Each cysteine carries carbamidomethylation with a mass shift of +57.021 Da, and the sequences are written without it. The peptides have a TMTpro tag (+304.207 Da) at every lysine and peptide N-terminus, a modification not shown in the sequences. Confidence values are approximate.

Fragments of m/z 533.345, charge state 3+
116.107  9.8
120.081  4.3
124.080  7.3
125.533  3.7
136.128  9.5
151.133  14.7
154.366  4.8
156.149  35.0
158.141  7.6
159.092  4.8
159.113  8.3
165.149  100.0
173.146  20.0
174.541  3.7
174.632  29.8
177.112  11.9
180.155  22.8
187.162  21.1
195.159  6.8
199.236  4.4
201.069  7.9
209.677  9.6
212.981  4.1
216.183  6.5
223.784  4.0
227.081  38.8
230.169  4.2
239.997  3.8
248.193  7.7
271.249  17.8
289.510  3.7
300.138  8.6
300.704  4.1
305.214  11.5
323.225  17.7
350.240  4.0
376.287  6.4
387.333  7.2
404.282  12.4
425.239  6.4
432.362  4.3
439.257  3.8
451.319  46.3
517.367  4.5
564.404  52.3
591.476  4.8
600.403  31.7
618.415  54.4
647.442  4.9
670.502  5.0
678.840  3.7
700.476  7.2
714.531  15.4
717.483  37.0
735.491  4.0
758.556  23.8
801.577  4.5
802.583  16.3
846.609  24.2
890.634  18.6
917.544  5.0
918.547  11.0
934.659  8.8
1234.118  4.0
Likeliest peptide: VLTVMSVLK
Confidence: 0.99
Molecular formula: C61[13C]14H134N12[15N]4O18S
Theoretical neutral mass: 1597.0134 Da
Residues whose order the peaks leave open: M5-V7
Fragment ions:
m/z 451.319: y(1) +K
m/z 564.404: y(2) +L
m/z 404.282: b(1) +V
m/z 517.367: b(2) +L
m/z 618.415: b(3) +T
m/z 717.483: b(4) +V
m/z 600.403: b(3)-18
m/z 917.544: b(6)-18
m/z 376.287: a(1)
m/z 305.214: tag ion

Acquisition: Digestion: trypsin. Instrument used: Orbitrap Exploris 480. These are deconvoluted peaks, so an ion of higher charge, the precursor included, can appear at its 1+ m/z.